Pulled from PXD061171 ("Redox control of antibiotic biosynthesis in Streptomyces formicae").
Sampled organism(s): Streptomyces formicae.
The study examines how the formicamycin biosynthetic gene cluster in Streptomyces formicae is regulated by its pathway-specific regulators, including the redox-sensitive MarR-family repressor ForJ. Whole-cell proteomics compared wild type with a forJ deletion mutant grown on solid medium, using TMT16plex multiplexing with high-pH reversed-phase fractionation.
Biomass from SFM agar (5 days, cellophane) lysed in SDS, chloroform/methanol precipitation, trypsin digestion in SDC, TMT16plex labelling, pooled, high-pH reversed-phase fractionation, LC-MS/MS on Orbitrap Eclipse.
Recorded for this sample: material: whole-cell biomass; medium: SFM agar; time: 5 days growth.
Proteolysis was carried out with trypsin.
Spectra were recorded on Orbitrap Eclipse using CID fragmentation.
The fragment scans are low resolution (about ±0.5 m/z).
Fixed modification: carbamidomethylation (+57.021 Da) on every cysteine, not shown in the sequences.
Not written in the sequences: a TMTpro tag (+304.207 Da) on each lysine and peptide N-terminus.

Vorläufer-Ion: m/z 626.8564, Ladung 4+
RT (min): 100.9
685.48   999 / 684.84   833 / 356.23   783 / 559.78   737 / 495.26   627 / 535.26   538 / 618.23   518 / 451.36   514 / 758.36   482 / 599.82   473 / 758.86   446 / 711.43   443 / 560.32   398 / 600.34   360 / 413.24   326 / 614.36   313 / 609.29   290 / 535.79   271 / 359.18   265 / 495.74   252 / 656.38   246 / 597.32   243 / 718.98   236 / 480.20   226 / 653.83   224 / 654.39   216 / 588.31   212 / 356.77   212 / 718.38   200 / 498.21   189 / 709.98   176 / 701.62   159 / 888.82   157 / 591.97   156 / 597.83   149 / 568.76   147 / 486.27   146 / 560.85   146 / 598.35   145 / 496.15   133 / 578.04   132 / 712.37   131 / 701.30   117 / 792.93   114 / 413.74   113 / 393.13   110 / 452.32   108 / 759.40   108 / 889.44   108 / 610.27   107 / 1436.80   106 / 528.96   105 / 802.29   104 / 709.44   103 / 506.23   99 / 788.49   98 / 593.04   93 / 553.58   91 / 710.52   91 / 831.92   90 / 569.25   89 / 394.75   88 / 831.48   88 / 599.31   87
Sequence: VALLSNSFGLEPFNPYK - 99%
PTMs: only the fixed ones; Chemical formula: C106[13C]14H184N22[15N]4O31; Matched intensity: 49%; Bond coverage: 13 of 16; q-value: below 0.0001; Protein match: HAD-superfamily hydrolase subfamily IA, variant 3 (KY5_7256, A0A291QLC2); Species: Streptomyces formicae; Neutral mass: 2503.396 Da; Order not fixed by the main ion series: V1-L3, P12-F13
Ion assignments: y_1 (451.36), y_2 (614.36), y_3 (711.43), y_3^2 (356.23), y_4^2 (413.24), y_6^2 (535.26), y_7^2 (599.82), y_8^2 (656.38), y_9^2 (684.84), y_10^2 (758.36), y_11^2 (802.29), b_3 (588.31), b_4 (701.62), b_5 (788.49), b_8^2 (568.76), b_9^2 (597.83), b_10^2 (653.83), b_11^2 (718.38), b_8-H2O^2 (559.78), b_11-H2O^2 (709.44), b_13-H2O^2 (831.48), a_3 (560.32), y_1+i (452.32), y_3+i (712.37)